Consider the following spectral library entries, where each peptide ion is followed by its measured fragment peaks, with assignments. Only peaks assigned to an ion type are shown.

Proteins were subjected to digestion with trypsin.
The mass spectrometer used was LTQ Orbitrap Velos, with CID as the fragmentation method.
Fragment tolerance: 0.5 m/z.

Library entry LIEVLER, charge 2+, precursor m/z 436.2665
199.12 <23> <a2>
227.07 <21> <b2>
304.10 <4> <y2>
356.19 <8> <b3>
417.21 <11> <y3>
455.28 <3> <b4>
516.28 <16> <y4>
568.34 <2> <b5>
627.34 <2> <y5-H2O>
645.31 <100> <y5>
758.39 <3> <y6>
P(correct): 95%

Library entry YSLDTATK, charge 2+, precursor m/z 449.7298
223.09 <21> <a2>
233.13 <2> <b2-H2O>
251.10 <23> <b2>
346.20 <7> <b3-H2O>
420.24 <8> <y4>
421.34 <1> <y4 13C>
440.61 <54> <parent-H2O(2+)>
479.20 <4> <b4>
535.33 <24> <y5>
536.31 <2> <y5 13C>
648.40 <100> <y6>
649.42 <10> <y6 13C>
717.41 <4> <y7-H2O>
735.45 <30> <y7>
736.48 <5> <y7 13C>
P(correct): 99%